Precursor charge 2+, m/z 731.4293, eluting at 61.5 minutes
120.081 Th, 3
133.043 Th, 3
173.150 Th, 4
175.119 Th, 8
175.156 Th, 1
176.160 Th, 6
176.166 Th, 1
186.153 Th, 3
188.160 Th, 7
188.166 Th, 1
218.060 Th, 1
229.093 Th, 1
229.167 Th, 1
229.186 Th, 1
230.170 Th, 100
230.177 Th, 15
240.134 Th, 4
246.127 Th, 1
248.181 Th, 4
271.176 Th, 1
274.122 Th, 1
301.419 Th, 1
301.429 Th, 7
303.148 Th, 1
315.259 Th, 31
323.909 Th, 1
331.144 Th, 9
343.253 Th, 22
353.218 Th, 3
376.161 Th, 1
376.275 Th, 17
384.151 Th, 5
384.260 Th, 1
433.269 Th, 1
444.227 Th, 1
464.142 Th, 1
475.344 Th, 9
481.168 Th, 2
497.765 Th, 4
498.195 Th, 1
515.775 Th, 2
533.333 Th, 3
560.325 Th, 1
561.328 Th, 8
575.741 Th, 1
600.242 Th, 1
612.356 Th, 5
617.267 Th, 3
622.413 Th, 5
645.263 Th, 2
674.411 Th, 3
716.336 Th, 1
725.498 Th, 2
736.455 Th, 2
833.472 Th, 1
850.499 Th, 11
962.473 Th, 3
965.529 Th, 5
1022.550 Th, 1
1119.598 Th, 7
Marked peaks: 376.275: y1, 475.344: y2, 622.413: y3, 736.455: y4, 850.499: y5, 965.529: y6, 1022.550: y7, 1119.598: y8, 343.253: b1, 612.356: b4, 833.472: y5-NH3, 315.259: a1, 376.161: internal-NNF, 384.151: internal-PGN[+0.9840]N, 498.195: internal-PGN[+0.9840]NN, 645.263: internal-PGN[+0.9840]NNF, 120.081: immonium F, 230.170: cleaved tag
Candidates, best first:
1) [+229.1629]-IPGN[+0.9840]NNFVK[+229.1629] - very high
Formula: C61[13C]8H110N14[15N]2O18; Calculated monoisotopic mass: 1460.8393 Da; Backbone bonds with an ion: 8 of 8; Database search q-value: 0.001; Organism: Mus musculus

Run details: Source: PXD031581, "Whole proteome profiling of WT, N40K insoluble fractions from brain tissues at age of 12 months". The origin of the sample is Mus musculus. Recorded for this sample: run type: fraction series; material: hippocampus; time: 12 months of age; extract: RIPA-insoluble fraction (8 M urea, 2% SDS); tmt mix: wild type and N40K transgenic; fraction: 15. Enzymatic digestion was performed using trypsin. Fragmentation by HCD; spectra measured on Q Exactive HF.